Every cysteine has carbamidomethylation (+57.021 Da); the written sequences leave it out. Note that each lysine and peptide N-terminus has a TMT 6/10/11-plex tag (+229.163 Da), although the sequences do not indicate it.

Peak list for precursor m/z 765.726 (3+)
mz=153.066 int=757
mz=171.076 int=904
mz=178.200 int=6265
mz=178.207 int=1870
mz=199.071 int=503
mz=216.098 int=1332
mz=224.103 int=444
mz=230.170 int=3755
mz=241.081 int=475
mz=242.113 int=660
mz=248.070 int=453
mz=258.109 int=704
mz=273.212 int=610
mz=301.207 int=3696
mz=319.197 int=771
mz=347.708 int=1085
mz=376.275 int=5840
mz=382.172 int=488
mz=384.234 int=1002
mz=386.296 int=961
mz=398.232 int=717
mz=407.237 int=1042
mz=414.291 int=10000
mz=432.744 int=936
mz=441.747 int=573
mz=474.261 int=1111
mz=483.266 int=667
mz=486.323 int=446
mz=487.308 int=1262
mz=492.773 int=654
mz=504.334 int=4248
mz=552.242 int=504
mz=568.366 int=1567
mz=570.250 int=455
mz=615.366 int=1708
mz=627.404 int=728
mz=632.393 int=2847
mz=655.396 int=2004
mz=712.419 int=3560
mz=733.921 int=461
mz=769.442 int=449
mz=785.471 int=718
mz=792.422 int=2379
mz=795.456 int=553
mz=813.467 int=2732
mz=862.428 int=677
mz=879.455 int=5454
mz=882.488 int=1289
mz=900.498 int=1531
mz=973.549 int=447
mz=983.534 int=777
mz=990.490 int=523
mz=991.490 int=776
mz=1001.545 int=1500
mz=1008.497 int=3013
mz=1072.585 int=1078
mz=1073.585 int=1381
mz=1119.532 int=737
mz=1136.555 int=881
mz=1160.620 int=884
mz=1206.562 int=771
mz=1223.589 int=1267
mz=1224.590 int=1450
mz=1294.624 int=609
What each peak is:
- y1, 376.28
- y2, 504.33
- y3, 632.39
- y4, 792.42
- y5, 879.46
- y6, 1008.50
- y7, 1136.56
- y8, 1223.59
- y9, 1294.62
- b1, 301.21
- b2, 414.29
- b4, 568.37
- b5, 655.40
- b6, 712.42
- b7, 813.47
- b8, 900.50
- b9, 1001.55
- b10, 1072.59
- y2-H2O, 486.32
- y2-NH3, 487.31
- y3-NH3, 615.37
- y5-NH3, 862.43
- y6-H2O, 990.49
- y7-NH3, 1119.53
- y8-NH3, 1206.56
- b7-H2O, 795.46
- b8-H2O, 882.49
- b9-H2O, 983.53
- a1, 273.21
- a2, 386.30
- a5, 627.40
- a7, 785.47
- a9, 973.55
- internal SQ, 216.10
- internal PGS-H2O, 224.10
- internal PGS, 242.11
- internal SC, 248.07
- internal QE, 258.11
- cleaved tag, 230.17
- b10 M+1, 1073.59
- y8 M+1, 1224.59
Best match: AIPGSGTSTASQESCQQK - 99%
Bond coverage: 16 of 17
From protein: Transforming, acidic coiled-coil containing protein 2 (Tacc2, E9Q8T1)
Location: 300-317
Taxon: Mus musculus
Observed mass: 2294.156 Da
Residues the ladder does not order: P3-G4

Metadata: The sample under study is from Mus musculus. The sample: run type: fraction series; material: liver; genotype: Hlcs floxed; time: 24 h fasted; tmt mix: eGFP-injected control and iCre-injected Hlcs liver knockout; fraction: 13. The proteins had been digested by trypsin. The mass spectrometer used was Orbitrap Fusion Lumos, with HCD as the fragmentation method.